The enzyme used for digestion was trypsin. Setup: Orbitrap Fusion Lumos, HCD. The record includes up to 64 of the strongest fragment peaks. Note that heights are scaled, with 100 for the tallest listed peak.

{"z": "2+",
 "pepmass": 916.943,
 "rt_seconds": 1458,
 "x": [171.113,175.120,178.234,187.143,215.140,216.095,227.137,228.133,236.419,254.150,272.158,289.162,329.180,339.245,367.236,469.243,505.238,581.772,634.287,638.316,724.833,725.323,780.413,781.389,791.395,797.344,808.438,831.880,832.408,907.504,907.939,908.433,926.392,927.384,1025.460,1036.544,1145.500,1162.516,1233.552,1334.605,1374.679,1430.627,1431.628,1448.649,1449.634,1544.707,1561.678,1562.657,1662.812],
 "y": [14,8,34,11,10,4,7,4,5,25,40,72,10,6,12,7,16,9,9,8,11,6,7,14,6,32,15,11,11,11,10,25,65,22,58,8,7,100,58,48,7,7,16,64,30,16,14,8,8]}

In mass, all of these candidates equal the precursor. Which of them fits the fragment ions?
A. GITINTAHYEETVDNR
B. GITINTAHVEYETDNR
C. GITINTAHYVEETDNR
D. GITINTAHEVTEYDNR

B = GITINTAHVEYETDNR. Per candidate, the matched b and y ions number 13 for A, 19 for B, 15 for C and 16 for D.

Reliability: 0.99
Matched peaks:
171.113: b2
175.120: y1
187.143: internal IT-CO
215.140: internal IT
228.133: internal IN
254.150: b3-H2O
272.158: b3
289.162: y2
329.180: internal TIN
367.236: b4-H2O
505.238: y4
634.287: y5
724.833: y12²⁺
791.395: b8-NH3
797.344: y6
808.438: b8
831.880: y14²⁺
907.504: b9
907.939: p-H2O²⁺
908.433: p-NH3²⁺
926.392: y7
1025.460: y8
1036.544: b10
1145.500: y9-NH3
1162.516: y9
1233.552: y10
1334.605: y11
1430.627: y12-H2O
1431.628: y12-NH3
1448.649: y12
1544.707: b14